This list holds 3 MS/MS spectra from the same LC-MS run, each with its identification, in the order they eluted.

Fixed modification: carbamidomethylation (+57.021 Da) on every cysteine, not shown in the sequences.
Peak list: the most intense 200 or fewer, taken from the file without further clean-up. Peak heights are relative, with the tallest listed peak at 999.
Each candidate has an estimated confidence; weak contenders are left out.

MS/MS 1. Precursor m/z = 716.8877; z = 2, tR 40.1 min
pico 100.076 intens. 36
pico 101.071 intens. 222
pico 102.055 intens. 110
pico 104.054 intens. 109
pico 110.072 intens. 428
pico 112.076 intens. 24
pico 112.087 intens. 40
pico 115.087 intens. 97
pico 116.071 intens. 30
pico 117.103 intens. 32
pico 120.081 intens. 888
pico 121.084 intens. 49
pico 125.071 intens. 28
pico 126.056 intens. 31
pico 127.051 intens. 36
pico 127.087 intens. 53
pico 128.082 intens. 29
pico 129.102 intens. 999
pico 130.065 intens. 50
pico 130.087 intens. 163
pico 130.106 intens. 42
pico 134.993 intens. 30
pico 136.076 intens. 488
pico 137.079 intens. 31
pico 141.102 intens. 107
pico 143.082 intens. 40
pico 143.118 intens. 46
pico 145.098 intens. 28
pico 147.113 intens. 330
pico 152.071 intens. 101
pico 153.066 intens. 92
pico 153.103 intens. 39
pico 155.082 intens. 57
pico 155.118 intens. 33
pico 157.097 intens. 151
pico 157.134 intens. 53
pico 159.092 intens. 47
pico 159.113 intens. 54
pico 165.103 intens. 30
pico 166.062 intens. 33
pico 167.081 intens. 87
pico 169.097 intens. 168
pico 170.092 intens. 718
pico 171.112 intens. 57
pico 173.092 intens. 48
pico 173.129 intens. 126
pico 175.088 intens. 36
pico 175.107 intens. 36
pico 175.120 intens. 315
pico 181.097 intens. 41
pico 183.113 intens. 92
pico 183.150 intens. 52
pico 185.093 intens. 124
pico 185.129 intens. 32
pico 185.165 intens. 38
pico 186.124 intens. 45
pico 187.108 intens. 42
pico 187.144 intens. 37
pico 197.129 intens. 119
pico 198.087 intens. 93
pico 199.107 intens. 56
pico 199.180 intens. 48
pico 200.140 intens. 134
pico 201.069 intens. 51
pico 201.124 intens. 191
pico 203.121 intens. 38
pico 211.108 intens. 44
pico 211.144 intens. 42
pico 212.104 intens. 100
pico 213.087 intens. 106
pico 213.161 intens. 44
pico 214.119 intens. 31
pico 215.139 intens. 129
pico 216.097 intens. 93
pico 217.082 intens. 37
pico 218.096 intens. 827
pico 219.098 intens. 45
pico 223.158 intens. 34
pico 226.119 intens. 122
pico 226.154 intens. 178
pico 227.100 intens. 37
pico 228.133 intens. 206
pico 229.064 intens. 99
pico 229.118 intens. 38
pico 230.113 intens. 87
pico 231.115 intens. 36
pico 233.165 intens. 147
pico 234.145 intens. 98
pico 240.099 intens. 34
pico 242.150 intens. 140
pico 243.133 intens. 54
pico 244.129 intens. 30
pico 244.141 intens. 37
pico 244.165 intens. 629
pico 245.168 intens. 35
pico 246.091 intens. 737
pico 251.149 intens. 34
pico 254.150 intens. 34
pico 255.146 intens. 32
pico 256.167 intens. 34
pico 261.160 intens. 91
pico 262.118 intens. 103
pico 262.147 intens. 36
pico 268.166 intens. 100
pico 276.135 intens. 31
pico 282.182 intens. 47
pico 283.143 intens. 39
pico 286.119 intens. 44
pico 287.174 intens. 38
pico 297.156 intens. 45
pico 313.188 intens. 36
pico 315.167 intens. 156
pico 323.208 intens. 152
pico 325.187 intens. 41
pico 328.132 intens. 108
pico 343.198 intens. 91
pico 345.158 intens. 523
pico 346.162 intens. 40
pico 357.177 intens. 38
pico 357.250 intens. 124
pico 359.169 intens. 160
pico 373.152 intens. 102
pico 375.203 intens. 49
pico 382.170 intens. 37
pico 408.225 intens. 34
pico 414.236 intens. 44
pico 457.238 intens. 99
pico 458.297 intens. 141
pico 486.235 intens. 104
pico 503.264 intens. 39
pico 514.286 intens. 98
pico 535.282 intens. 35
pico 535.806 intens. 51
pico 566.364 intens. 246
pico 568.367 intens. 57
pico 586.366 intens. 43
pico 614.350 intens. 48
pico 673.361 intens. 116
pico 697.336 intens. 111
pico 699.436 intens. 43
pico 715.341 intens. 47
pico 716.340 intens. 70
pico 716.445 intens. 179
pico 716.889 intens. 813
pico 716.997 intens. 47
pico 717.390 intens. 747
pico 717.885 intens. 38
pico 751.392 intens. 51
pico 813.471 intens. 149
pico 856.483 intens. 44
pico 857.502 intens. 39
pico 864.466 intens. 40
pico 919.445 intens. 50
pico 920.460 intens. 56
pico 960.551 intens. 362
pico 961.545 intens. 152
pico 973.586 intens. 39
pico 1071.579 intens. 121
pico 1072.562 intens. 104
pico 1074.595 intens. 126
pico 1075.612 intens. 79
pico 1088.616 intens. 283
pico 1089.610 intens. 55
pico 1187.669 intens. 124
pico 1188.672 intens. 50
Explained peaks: 147.11 -> y1 | 244.17 -> y2 | 357.25 -> y3 | 458.30 -> y4 | 699.44 -> y6 | 960.55 -> y8 | 1088.62 -> y9 | 1187.67 -> y10 | 246.09 -> b2 | 345.16 -> b3 | 129.10 -> y1-H2O | 130.09 -> y1-NH3 | 226.15 -> y2-H2O | 1071.58 -> y9-NH3 | 535.81 -> y9-H2O 2+ | 229.06 -> b2-NH3 | 328.13 -> b3-NH3 | 218.10 -> a2 | 716.89 -> prec 2+ | 325.19 -> internal-LQT-H2O | 343.20 -> internal-LQT | 375.20 -> internal-VQF | 457.24 -> internal-NLQT | 503.26 -> internal-QFNL | 101.07 -> Imm-Q | 104.05 -> Imm-M | 120.08 -> Imm-F | 121.08 -> Imm-F 13C | 130.11 -> y1-H2O 13C | 219.10 -> a2 13C | 245.17 -> y2 13C | 346.16 -> b3 13C | 717.39 -> prec 2+ 13C | 717.89 -> prec 2+ 13C2 | 1188.67 -> y10 13C
Putative IDs:
1. NMVQFNLQTLPK | very strong
Share of listed intensity explained: 46%; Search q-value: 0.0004

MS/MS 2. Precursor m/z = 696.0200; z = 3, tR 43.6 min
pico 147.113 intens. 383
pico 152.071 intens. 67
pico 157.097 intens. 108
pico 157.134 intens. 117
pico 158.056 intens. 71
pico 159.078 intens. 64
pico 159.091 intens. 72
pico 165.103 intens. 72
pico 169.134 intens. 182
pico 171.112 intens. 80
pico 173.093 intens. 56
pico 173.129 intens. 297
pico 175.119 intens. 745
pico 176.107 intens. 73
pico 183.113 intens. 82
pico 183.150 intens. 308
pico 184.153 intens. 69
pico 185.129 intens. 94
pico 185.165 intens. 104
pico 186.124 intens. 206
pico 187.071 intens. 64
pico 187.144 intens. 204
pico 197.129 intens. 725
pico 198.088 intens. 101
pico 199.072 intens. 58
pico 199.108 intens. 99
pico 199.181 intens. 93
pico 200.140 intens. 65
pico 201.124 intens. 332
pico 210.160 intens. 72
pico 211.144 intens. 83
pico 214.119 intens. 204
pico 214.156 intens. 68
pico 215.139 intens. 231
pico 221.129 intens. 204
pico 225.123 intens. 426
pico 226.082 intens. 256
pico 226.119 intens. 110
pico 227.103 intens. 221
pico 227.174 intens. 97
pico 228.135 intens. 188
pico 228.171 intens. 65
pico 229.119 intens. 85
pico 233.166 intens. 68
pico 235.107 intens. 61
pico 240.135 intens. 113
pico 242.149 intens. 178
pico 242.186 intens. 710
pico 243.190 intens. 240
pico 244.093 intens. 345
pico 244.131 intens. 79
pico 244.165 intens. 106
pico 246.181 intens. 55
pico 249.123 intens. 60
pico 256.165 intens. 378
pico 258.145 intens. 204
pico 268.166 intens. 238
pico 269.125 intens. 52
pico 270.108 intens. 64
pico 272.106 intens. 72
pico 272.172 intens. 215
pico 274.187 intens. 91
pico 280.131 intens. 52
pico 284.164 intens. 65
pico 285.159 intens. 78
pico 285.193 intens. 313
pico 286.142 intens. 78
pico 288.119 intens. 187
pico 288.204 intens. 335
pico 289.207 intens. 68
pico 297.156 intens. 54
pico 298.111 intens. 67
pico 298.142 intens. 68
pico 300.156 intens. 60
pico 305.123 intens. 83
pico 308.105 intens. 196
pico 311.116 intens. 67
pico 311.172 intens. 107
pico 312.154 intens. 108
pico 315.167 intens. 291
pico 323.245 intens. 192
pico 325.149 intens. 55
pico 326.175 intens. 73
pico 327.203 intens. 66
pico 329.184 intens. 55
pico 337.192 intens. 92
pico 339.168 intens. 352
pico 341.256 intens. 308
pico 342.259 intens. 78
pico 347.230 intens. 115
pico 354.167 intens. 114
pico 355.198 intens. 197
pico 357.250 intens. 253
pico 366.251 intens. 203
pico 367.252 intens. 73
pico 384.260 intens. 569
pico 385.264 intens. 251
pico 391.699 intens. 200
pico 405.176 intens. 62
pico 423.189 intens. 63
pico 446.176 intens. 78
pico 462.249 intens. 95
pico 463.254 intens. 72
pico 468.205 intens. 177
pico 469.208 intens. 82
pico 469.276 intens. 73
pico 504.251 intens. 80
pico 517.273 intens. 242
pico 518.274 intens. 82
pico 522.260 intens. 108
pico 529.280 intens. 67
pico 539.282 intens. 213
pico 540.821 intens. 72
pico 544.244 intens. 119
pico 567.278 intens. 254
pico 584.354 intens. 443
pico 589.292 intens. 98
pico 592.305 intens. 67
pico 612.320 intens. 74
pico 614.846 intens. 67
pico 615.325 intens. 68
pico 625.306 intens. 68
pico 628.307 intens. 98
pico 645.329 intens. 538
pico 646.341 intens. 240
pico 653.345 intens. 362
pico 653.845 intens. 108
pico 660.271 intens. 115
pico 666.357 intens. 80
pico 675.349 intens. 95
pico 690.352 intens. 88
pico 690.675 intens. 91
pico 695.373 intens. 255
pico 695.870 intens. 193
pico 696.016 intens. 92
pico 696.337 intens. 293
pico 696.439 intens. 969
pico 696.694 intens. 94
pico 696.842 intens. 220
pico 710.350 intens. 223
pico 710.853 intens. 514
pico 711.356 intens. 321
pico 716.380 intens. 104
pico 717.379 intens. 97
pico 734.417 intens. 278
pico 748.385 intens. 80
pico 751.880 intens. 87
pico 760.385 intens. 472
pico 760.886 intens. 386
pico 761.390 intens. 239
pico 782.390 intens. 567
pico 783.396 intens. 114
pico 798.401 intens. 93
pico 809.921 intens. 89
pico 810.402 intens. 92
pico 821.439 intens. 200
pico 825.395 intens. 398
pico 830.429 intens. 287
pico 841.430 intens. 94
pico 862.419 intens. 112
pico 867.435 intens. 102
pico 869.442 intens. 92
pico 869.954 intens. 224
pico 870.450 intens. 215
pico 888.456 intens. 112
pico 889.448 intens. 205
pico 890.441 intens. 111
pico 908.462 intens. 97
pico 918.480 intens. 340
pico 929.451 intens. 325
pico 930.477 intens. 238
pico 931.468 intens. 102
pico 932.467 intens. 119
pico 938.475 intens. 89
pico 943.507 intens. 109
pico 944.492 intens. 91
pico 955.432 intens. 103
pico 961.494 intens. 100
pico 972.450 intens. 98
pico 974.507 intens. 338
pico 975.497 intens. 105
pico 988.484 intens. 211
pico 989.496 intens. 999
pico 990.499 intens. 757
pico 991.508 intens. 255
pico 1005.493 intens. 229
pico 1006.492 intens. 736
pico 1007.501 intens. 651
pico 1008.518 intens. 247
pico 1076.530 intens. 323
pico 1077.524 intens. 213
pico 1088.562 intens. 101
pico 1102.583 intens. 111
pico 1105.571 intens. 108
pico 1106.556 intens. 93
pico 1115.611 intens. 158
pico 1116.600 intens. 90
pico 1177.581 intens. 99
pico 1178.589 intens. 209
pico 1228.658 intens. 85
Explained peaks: 175.12 -> y1 | 274.19 -> y2 | 517.27 -> y4 | 645.33 -> y5 | 782.39 -> y6 | 391.70 -> y6 2+ | 929.45 -> y7 | 1076.53 -> y8 | 1177.58 -> y9 | 589.29 -> y9 2+ | 653.35 -> y10 2+ | 710.85 -> y11 2+ | 760.39 -> y12 2+ | 809.92 -> y13 2+ | 931.47 -> y15 2+ | 225.12 -> b2 | 354.17 -> b3 | 468.21 -> b4 | 567.28 -> b5 | 628.31 -> y5-NH3 | 751.88 -> y12-NH3 2+ | 197.13 -> a2 | 326.18 -> a3 | 539.28 -> a5 | 696.02 -> prec 3+ | 469.21 -> b4 13C | 518.27 -> y4 13C | 653.85 -> y10 2+ 13C | 711.36 -> y11 2+ 13C | 760.89 -> y12 2+ 13C | 761.39 -> y12 2+ 13C2 | 783.40 -> y6 13C | 1077.52 -> y8 13C
Putative IDs:
1. (pyro)-QIENVVDKTFFHQENVR | very strong
Share of listed intensity explained: 23%; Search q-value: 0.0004

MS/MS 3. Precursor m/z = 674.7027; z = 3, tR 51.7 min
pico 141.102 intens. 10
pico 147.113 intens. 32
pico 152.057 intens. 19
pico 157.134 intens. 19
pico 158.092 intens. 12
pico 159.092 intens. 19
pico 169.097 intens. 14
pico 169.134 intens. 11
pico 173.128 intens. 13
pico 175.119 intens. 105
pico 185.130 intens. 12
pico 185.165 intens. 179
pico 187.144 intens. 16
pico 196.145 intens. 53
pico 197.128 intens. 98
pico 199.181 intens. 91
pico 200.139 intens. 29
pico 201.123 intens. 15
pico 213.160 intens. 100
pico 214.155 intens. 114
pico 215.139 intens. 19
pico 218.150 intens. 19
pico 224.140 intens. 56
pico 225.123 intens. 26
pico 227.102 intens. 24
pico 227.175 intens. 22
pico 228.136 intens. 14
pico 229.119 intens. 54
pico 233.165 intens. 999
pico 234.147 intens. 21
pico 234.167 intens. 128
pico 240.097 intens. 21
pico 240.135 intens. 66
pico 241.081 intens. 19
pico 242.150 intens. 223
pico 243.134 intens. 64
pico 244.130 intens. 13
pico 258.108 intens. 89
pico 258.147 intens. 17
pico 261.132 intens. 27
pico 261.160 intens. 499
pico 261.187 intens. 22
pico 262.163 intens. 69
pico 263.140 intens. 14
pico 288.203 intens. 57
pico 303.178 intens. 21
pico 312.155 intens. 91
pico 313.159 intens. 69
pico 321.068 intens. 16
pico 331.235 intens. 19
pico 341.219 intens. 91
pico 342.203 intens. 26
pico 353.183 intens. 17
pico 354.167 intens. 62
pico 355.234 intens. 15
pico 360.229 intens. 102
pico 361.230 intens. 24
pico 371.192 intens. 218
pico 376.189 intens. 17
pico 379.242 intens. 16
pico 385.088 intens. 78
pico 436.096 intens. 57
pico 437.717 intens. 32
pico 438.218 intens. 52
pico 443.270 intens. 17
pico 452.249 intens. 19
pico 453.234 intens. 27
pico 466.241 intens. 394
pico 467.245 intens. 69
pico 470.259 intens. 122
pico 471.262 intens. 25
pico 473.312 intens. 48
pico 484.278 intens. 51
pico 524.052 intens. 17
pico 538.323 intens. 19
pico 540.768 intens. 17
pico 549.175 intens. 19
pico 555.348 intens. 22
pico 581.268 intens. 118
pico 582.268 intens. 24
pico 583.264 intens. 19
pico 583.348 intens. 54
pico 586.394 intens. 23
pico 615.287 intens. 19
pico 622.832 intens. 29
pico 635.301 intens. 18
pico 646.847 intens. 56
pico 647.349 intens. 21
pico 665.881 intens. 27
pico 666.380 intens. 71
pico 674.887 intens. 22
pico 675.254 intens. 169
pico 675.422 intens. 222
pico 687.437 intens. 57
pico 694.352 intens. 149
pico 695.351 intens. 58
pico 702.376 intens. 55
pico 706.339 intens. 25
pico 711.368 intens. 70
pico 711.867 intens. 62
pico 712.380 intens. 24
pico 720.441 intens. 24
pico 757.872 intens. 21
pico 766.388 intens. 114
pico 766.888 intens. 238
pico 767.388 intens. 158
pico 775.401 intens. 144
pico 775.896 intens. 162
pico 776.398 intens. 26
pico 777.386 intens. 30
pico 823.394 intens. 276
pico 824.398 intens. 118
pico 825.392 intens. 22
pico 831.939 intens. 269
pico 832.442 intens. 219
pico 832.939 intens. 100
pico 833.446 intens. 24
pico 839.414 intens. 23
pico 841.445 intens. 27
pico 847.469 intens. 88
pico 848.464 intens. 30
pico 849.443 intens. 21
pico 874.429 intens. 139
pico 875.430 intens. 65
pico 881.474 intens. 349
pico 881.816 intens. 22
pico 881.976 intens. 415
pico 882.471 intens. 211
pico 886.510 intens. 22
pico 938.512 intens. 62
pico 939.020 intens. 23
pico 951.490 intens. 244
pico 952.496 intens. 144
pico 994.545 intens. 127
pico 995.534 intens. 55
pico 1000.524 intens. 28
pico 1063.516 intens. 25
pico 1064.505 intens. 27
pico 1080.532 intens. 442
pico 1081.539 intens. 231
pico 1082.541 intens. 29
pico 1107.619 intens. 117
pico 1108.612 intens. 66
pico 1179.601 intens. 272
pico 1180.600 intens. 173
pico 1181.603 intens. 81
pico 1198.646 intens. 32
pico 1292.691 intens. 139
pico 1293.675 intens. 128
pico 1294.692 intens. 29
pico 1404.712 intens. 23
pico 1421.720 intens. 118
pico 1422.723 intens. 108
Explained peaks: 175.12 -> y1 | 303.18 -> y2 | 466.24 -> y3 | 581.27 -> y4 | 694.35 -> y5 | 823.39 -> y6 | 951.49 -> y7 | 1080.53 -> y8 | 540.77 -> y8 2+ | 1179.60 -> y9 | 1292.69 -> y10 | 646.85 -> y10 2+ | 1421.72 -> y11 | 711.37 -> y11 2+ | 775.40 -> y12 2+ | 831.94 -> y13 2+ | 881.47 -> y14 2+ | 261.16 -> b2 | 360.23 -> b3 | 473.31 -> b4 | 158.09 -> y1-NH3 | 1063.52 -> y8-NH3 | 1404.71 -> y11-NH3 | 766.39 -> y12-H2O 2+ | 766.89 -> y12-NH3 2+ | 233.17 -> a2 | 185.17 -> internal-IV-CO | 201.12 -> internal-VE-CO | 213.16 -> internal-IV | 214.16 -> internal-LQ-CO | 215.14 -> internal-EL-CO | 225.12 -> internal-EL-H2O | 229.12 -> internal-VE | 240.10 -> internal-QE-H2O | 240.14 -> internal-EK-H2O | 242.15 -> internal-LQ | 243.13 -> internal-EL | 258.11 -> internal-QE | 258.15 -> internal-EK | 341.22 -> internal-VLQ | 342.20 -> internal-ELV | 353.18 -> internal-LQE-H2O | 371.19 -> internal-LQE | 470.26 -> internal-VLQE | 484.28 -> internal-LQEL | 234.17 -> a2 13C | 262.16 -> b2 13C | 361.23 -> b3 13C | 467.25 -> y3 13C | 471.26 -> internal-VLQE 13C | 582.27 -> y4 13C | 647.35 -> y10 2+ 13C | 695.35 -> y5 13C | 711.87 -> y11 2+ 13C | 767.39 -> y12-NH3 2+ 13C | 775.90 -> y12 2+ 13C | 776.40 -> y12 2+ 13C2 | 824.40 -> y6 13C | 832.44 -> y13 2+ 13C | 832.94 -> y13 2+ 13C2 | 833.45 -> y13 2+ 13C3 | 881.98 -> y14 2+ 13C | 882.47 -> y14 2+ 13C2 | 952.50 -> y7 13C | 1081.54 -> y8 13C | 1082.54 -> y8 13C2 | 1180.60 -> y9 13C | 1181.60 -> y9 13C2 | 1422.72 -> y11 13C
Putative IDs:
1. FIVLQELVEKEIDYQR | very strong
Share of listed intensity explained: 73%; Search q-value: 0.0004

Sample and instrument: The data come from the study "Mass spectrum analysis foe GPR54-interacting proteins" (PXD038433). Sample: Mus musculus. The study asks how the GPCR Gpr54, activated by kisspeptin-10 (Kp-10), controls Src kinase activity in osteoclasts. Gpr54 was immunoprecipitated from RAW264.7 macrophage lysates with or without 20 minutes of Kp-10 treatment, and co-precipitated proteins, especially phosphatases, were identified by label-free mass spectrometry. Recorded for this sample: strain: RAW264.7; material: macrophage cell line whole-cell lysate; time: 20 minutes; extract: anti-Gpr54 immunoprecipitation, on-bead tryptic digest. Enzyme used for proteolysis: trypsin. Acquisition details: instrument Q Exactive, fragmentation HCD.